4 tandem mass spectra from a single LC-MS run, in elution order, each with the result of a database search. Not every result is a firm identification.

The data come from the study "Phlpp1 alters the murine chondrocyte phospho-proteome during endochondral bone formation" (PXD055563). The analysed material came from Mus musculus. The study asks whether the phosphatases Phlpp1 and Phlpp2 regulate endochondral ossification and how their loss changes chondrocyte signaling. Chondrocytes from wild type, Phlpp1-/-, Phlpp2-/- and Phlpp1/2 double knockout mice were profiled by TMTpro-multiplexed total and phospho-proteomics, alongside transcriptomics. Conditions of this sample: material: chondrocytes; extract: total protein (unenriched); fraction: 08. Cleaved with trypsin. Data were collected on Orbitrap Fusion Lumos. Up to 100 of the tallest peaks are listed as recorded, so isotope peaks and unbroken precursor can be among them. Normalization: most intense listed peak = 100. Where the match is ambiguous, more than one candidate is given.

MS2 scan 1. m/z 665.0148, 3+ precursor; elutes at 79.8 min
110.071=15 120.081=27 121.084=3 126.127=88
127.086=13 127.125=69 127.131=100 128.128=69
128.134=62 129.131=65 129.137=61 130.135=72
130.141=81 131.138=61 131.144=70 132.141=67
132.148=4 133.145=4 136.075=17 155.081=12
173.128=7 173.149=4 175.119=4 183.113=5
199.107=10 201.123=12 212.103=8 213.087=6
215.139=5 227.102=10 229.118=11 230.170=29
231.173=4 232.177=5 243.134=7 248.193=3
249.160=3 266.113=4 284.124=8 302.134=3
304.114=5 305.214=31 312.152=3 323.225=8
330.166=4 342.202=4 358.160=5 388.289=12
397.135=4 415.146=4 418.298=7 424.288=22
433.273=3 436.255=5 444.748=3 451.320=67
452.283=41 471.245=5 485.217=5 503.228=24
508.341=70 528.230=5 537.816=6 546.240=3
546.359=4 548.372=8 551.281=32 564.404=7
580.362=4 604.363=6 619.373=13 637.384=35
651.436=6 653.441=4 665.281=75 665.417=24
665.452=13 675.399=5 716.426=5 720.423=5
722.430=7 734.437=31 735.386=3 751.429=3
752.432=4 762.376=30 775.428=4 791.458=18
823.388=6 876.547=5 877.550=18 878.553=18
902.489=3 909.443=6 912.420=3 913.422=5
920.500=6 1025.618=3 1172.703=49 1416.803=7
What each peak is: 126.13 = tag reporter, 127.13 = tag reporter, 127.13 = tag reporter, 128.13 = tag reporter, 128.13 = tag reporter, 129.13 = tag reporter, 129.14 = tag reporter, 130.14 = tag reporter, 130.14 = tag reporter, 131.14 = tag reporter, 131.14 = tag reporter, 132.14 = tag reporter, 132.15 = tag reporter, 133.15 = tag reporter, 201.12 = a2, 229.12 = b2, 266.11 = int. EGP-H2O, 284.12 = int. EGP, 302.13 = int. SDV, 304.11 = int. TSD, 305.21 = cleaved tag, 330.17 = int. SLE, 342.20 = b3, 358.16 = int. DIE, 451.32 = y1, 471.25 = b4, 508.34 = y2, 551.28 = y13^3+, 619.37 = y3-H2O, 637.38 = y3, 716.43 = y4-H2O, 734.44 = y4, 791.46 = y5, 902.49 = y6-H2O, 920.50 = y6
What it could be: {"LDIETSDVSLEGPEGK[TMTpro]": "very strong"}
Formula: C79[13C]7H142N18[15N]2O33
Monoisotopic mass: 1992.0224 Da
Order taken from the database: L1-D2, T5-L10

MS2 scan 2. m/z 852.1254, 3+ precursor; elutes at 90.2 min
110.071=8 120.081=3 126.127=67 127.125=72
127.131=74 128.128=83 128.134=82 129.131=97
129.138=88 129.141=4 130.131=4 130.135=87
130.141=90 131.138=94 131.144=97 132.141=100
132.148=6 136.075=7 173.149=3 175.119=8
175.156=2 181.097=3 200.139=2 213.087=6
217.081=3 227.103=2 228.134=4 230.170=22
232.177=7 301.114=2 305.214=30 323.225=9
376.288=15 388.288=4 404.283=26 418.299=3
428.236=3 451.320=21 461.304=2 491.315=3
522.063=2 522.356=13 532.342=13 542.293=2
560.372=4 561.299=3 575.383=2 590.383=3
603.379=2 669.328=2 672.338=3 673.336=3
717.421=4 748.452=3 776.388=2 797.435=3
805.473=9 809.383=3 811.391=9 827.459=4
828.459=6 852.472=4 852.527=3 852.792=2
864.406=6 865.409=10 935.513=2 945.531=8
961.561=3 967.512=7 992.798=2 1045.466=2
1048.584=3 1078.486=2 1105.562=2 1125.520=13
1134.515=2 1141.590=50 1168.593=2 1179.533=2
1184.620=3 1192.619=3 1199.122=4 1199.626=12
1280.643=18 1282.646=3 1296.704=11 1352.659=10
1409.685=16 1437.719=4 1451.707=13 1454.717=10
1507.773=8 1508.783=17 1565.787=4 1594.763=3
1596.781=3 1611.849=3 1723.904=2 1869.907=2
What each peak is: 126.13 = tag reporter, 127.13 = tag reporter, 127.13 = tag reporter, 128.13 = tag reporter, 128.13 = tag reporter, 129.13 = tag reporter, 129.14 = tag reporter, 129.14 = tag reporter, 130.13 = tag reporter, 130.14 = tag reporter, 130.14 = tag reporter, 131.14 = tag reporter, 131.14 = tag reporter, 132.14 = tag reporter, 132.15 = tag reporter, 305.21 = cleaved tag, 376.29 = a1, 404.28 = b1, 451.32 = y1, 522.36 = y2, 532.34 = b2, 575.38 = a3, 603.38 = b3, 717.42 = b4, 748.45 = y4, 805.47 = y5, 945.53 = b6, 1280.64 = b9, 1507.77 = b11, 1508.78 = y11
What it could be: {"[TMTpro]-VQANLDTPDINIEGPEAK[TMTpro] with a sodium ion in place of a proton (+21.982 Da); the site is not settled": "strong"}

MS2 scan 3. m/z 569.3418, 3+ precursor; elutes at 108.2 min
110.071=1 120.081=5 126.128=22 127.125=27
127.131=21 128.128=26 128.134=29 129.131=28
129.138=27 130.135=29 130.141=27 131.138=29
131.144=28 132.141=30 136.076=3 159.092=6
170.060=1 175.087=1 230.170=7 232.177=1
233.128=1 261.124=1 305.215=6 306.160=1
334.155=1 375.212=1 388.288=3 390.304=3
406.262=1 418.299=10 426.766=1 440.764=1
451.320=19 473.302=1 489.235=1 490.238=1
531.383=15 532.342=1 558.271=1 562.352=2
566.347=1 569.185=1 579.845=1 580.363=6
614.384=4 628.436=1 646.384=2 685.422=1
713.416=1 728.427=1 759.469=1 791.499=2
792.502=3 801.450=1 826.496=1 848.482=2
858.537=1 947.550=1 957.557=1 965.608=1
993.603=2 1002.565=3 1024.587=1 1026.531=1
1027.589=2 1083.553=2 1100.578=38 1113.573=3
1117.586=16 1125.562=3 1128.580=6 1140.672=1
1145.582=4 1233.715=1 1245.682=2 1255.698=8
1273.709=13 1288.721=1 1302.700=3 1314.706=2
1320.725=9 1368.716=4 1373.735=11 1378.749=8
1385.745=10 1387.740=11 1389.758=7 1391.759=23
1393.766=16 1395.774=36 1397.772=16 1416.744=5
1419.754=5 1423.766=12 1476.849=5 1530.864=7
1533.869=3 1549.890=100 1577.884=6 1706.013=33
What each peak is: none made
What it could be: unassigned

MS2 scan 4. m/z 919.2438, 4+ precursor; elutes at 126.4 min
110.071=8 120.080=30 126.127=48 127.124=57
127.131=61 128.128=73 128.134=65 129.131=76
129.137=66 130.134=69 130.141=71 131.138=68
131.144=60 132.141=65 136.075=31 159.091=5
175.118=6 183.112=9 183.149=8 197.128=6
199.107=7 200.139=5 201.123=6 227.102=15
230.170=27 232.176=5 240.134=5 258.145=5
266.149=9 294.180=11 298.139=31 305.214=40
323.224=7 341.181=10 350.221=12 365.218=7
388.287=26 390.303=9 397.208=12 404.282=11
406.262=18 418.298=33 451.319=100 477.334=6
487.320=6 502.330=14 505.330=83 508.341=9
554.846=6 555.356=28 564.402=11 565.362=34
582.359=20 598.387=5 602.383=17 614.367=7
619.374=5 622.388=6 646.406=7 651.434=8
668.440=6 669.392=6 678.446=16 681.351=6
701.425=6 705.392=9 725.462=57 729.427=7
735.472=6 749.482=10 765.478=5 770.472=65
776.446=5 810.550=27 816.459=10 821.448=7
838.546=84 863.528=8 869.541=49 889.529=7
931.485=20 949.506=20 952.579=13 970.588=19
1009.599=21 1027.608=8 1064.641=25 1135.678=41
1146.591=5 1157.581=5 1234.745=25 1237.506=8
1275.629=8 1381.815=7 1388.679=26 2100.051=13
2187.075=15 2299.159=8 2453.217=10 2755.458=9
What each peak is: 120.08 = imm(F), 126.13 = tag reporter, 127.12 = tag reporter, 127.13 = tag reporter, 128.13 = tag reporter, 128.13 = tag reporter, 129.13 = tag reporter, 129.14 = tag reporter, 130.13 = tag reporter, 130.14 = tag reporter, 131.14 = tag reporter, 131.14 = tag reporter, 132.14 = tag reporter, 240.13 = int. VTG-H2O, 258.15 = int. VTG, 266.15 = int. PPA, 294.18 = int. VPP, 305.21 = cleaved tag, 365.22 = int. VPPA, 406.26 = b1, 451.32 = y1, 477.33 = a2, 487.32 = b2-H2O, 505.33 = b2, 565.36 = y2, 602.38 = b3, 678.45 = y3, 749.48 = y4, 770.47 = b5, 863.53 = y5, 869.54 = b6, 952.58 = b7-H2O, 970.59 = b7, 1009.60 = b8-H2O, 1027.61 = b8, 2100.05 = y17, 2187.08 = y18, 2453.22 = b22-H2O
What it could be: {"[TMTpro]-TVPPAVTGVTFLSGGQSEEEASINLNAINK[TMTpro] + a sodium ion in place of a proton (+21.982 Da) (site open)": "strong"}